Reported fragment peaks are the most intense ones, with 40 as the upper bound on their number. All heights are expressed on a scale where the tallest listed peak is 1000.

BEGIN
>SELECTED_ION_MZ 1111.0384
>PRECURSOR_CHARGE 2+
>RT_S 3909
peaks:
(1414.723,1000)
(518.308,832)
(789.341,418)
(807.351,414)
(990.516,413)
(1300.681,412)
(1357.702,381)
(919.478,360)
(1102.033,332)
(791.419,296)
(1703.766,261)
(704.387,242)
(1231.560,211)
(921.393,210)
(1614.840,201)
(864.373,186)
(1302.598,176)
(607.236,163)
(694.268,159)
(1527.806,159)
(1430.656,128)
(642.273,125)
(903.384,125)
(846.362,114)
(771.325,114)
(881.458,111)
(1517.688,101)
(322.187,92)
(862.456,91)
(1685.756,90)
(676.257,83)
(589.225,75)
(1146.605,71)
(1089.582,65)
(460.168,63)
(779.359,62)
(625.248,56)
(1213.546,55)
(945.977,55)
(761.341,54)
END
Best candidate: GSADEFSIGGPGGVAGASWPVFR, 0.99
PTMs: none; Chemical formula: C100H145N27O31; Calculated mass: 2220.0600 Da; Precursor error: +1.0 ppm; Share of listed intensity explained: 96%; Backbone bonds with an ion: 16 of 22; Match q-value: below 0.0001; Neutral mass: 2220.062 Da
Annotation: 322.19 [y2], 460.17 [b5], 518.31 [y4], 589.23 [b6-H2O], 607.24 [b6], 676.26 [b7-H2O], 694.27 [b7], 704.39 [y5], 779.36 [a8], 789.34 [b8-H2O], 791.42 [y6], 807.35 [b8], 846.36 [b9-H2O], 862.46 [y7], 864.37 [b9], 881.46 [y18++], 903.38 [b10-H2O], 919.48 [y8], 921.39 [b10], 945.98 [y19++], 990.52 [y9], 1089.58 [y10], 1102.03 [p-H2O++], 1146.61 [y11], 1213.55 [b14-H2O], 1231.56 [b14], 1300.68 [y13], 1302.60 [b15], 1357.70 [y14], 1414.72 [y15], 1430.66 [b17], 1517.69 [b18], 1527.81 [y16], 1614.84 [y17], 1685.76 [b19-H2O], 1703.77 [b19]

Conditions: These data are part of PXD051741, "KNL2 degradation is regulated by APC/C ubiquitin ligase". Sampled organism(s): Arabidopsis thaliana. Experimental condition: extract: IgG bead affinity purification, in-gel tryptic digest. For digestion, trypsin was used. For these measurements the instrument was maXis.